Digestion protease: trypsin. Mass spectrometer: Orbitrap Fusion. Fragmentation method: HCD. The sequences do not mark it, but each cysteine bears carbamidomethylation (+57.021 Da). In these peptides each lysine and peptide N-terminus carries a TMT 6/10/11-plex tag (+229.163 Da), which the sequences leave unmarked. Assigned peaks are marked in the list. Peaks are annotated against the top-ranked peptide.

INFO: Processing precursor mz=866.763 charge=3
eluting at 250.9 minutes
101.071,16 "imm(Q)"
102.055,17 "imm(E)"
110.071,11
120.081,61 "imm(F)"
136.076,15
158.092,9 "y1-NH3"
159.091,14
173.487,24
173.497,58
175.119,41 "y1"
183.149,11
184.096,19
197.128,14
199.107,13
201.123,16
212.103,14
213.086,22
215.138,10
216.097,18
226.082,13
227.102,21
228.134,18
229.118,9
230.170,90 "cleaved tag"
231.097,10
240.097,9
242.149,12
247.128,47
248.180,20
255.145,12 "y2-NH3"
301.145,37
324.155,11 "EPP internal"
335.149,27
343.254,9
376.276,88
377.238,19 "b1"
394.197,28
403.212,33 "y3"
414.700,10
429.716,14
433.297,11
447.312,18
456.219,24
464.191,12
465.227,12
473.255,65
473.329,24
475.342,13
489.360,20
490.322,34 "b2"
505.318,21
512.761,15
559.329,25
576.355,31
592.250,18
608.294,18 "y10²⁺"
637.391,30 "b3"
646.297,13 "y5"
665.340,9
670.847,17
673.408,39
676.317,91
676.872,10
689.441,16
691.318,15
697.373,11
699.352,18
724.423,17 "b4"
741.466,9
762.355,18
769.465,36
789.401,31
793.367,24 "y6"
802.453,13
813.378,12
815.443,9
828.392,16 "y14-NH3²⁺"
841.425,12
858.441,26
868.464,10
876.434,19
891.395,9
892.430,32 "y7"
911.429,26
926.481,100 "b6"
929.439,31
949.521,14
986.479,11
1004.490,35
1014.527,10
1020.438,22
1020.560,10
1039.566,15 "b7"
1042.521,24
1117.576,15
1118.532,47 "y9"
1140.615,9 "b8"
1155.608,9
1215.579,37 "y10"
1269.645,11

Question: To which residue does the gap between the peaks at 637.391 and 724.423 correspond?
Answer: A residue mass of 87.032, that of serine (S), matches the observed gap of 87.032.

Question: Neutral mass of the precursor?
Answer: 2597.267 Da. Working: subtract the proton mass 1.00728 from the m/z, then multiply by 3.

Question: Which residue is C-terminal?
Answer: Arginine, i.e. R.

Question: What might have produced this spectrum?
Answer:
  FIFSSDITNEPPEVFQDMPR (0.99)
Probable co-eluting peptide: MEADLSQLQTEVEEAVQECR (3+, m/z 865.41): y2 335.149, y3 464.191, y4 592.250, b4 676.317, y5 691.318, y6 762.355, b5 789.401, b6 876.434, y7 891.395, b7 1004.490, y8 1020.438, b8 1117.576